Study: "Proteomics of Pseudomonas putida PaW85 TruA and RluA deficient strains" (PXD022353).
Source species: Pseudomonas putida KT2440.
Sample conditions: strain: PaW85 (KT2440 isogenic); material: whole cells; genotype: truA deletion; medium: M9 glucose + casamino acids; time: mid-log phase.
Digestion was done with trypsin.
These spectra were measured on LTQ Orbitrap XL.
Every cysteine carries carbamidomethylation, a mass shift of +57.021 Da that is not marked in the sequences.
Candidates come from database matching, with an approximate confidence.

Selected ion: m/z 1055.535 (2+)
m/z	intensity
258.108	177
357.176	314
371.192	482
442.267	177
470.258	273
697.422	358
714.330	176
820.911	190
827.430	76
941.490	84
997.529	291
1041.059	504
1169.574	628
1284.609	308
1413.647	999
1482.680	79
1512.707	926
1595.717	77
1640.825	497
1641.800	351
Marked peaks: {"y(5)": 714.330, "y(6) +I": 827.430, "y(8) +AV": 997.529, "y(10) +GD": 1169.574, "y(11) +D": 1284.609, "y(12) +E": 1413.647, "y(13) +V": 1512.707, "y(14) +K": 1640.825, "y(14)^2": 820.911, "b(4)": 371.192, "b(5) +V": 470.258, "b(7) +KV": 697.422, "b(9) +ED": 941.490, "a(5)": 442.267, "int GEA": 258.108, "int GEAV": 357.176}
Proposed peptide: IGEAVKVEDGDAVIFMNFR
Match confidence: almost certain, 99%
Formula: C94H148N24O29S | Monoisotopic mass: 2109.0565 Da | Share of listed intensity explained: 85% | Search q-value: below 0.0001 | Source protein: 2,3-bisphosphoglycerate-independent phosphoglycerate mutase (gpmI, Q88CX4) | Species: Pseudomonas putida | Measured neutral mass: 2109.055 Da